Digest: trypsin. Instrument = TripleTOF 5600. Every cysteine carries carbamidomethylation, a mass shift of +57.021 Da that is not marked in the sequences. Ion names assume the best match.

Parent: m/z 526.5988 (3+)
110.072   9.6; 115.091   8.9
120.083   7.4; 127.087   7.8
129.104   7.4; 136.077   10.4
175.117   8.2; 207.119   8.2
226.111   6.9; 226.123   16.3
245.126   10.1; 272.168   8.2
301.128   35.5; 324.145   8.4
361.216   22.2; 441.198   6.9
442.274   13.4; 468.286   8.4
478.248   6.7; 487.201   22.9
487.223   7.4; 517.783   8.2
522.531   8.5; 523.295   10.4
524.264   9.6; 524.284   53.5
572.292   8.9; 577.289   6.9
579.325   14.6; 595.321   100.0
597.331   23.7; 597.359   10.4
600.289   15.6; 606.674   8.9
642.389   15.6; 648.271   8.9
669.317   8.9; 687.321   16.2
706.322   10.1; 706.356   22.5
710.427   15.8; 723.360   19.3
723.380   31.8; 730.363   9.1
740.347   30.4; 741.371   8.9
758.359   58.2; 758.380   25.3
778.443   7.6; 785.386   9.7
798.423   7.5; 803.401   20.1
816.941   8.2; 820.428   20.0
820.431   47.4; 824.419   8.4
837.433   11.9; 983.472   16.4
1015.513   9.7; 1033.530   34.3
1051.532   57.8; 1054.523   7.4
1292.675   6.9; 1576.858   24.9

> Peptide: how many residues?
13 amino acid residues.

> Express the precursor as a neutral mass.
1576.775 Da [(m/z − 1.00728) × 3].

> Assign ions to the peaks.
y1 +R (175.117); y3 +VS (361.216); y4 +Y (524.284); y5 +A (595.321); y6 +Q (723.380); y7 +P (820.431); b2 +YH (301.128); b3 +W (487.201); b4 +L (600.289); b5 +S (687.321); b6 +A (758.359); b8 +PQ (983.472); b9 +A (1054.523); y2-NH3 (245.126); y6-NH3 (706.356); y7-NH3 (803.401); b5-H2O (669.317); b6-H2O (740.347); a4 (572.292); a6 (730.363); internal HW (324.145); H immonium (110.072); Y immonium (136.077)

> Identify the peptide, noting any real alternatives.
YHWLSAPQAYVSR
ID confidence: 99%